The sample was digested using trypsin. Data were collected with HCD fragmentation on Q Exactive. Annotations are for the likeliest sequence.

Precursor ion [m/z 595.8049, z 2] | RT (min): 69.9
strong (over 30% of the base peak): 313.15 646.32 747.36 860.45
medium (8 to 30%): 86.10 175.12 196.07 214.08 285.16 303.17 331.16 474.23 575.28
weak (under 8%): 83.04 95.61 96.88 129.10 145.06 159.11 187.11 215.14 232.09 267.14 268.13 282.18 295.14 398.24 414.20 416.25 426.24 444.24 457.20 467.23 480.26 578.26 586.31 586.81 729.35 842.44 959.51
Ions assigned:
y1 +R: 175.12
y4 +PSD: 474.23
y5 +T: 575.28
y6 +A: 646.32
y7 +T: 747.36
y8 +I: 860.45
y9 +V: 959.51
y9++: 480.26
b2 +GS: 145.06
b3 +S: 232.09
b4 +V: 331.16
b5 +I: 444.24
y4-NH3: 457.20
y7-H2O: 729.35
y8-H2O: 842.44
b3-H2O: 214.08
b4-H2O: 313.15
b5-H2O: 426.24
a4: 303.17
a5: 416.25
internal SV-CO: 159.11
internal SV: 187.11
internal IT: 215.14
imm. L/I: 86.10
Leading candidate: GSSVITATPSDR (0.99)
Modifications: none | Elemental formula: C48H83N15O20 | Calculated mass: 1189.5939 Da | Precursor mass error: +1.1 ppm | Explained intensity: 84% | Backbone bonds with an ion: 8 of 11 | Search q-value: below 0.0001 | Measured neutral mass: 1189.595 Da | Stretches of unproven order: G1-S2, P9-D11